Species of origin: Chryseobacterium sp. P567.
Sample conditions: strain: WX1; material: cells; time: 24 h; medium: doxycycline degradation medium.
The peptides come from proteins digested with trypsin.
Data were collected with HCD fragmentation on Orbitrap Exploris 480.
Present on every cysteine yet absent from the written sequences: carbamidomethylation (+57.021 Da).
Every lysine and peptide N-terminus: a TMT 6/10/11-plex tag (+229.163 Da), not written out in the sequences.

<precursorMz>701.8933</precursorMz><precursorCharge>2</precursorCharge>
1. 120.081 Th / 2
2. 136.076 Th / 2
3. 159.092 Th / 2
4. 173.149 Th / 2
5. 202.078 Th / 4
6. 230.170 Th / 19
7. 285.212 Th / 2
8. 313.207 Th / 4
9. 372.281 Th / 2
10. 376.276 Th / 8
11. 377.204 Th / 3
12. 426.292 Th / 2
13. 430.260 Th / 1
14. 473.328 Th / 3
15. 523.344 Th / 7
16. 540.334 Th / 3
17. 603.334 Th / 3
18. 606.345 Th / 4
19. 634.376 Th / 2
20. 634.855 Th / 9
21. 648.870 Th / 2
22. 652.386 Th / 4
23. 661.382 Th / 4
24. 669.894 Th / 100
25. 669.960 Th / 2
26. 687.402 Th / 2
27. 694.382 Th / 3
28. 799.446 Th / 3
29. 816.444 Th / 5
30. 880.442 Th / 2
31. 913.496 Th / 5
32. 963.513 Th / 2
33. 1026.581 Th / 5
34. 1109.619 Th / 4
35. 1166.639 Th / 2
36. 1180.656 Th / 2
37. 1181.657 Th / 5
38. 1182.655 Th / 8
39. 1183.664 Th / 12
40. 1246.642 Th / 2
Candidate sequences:
1) M(ox)LNFEFK (prob. 0.99)
Formula: C60[13C]8H105N11[15N]2O16S | Intensity explained: 67% | Cleavages seen: 5 of 6 | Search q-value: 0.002 | Observed mass: 1401.772 Da
Fragment annotation: {"120.081": "immonium F", "230.170": "whole tag", "376.276": "y1", "377.204": "b1", "426.292": "b2-CH4SO", "523.344": "y2", "540.334": "b3-CH4SO", "634.376": "y3-H2O", "652.386": "y3", "669.894": "prec-CH4SO++", "687.402": "b4-CH4SO", "816.444": "b5-CH4SO", "880.442": "b5", "913.496": "y5", "963.513": "b6-CH4SO", "1026.581": "y6"}